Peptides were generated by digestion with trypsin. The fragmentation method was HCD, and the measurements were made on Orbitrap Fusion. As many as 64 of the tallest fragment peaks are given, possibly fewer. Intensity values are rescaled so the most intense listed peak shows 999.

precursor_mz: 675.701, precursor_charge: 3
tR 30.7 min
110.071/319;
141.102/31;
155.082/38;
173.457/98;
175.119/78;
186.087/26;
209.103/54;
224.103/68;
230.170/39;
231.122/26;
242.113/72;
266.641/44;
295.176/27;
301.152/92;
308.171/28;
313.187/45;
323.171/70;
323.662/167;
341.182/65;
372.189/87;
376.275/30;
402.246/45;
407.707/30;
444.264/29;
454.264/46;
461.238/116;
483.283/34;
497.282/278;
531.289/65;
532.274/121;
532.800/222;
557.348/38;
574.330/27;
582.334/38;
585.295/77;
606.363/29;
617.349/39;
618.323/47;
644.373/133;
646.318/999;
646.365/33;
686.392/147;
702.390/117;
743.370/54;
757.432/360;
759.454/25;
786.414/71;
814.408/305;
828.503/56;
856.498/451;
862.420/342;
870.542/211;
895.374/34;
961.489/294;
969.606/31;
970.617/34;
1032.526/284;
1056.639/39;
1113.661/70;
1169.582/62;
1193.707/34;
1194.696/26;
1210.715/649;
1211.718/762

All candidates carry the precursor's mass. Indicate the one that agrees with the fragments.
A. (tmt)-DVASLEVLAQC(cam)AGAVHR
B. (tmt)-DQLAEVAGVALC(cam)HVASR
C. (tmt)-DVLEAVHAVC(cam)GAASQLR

C, (tmt)-DVLEAVHAVC(cam)GAASQLR. Matching b and y ions: 2 for A, 2 for B and 16 for C.

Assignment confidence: 0.99
Peak annotations: 110.071 [immonium H], 175.119 [y(1)], 230.170 [intact tag], 308.171 [int. AVH], 444.264 [b(2)], 497.282 [b(7)++], 532.800 [b(8)++], 557.348 [b(3)], 574.330 [y(5)], 582.334 [b(9)++], 585.295 [y(11)++], 686.392 [b(4)], 702.390 [y(7)], 757.432 [b(5)], 828.503 [a(6)], 856.498 [b(6)], 862.420 [y(8)], 961.489 [y(9)], 1032.526 [y(10)], 1169.582 [y(11)]
Probable second peptide in the scan: (tmt)-AC(cam)ANPAPGSVILLENLR [z=3] - 402.246 [y(3)], 461.238 [b(2)], 531.289 [y(4)], 532.274 [b(3)], 644.373 [y(5)], 646.318 [b(4)], 743.370 [b(5)], 814.408 [b(6)], 870.542 [y(7)], 969.606 [y(8)], 1056.639 [y(9)], 1113.661 [y(10)], 1210.715 [y(11)]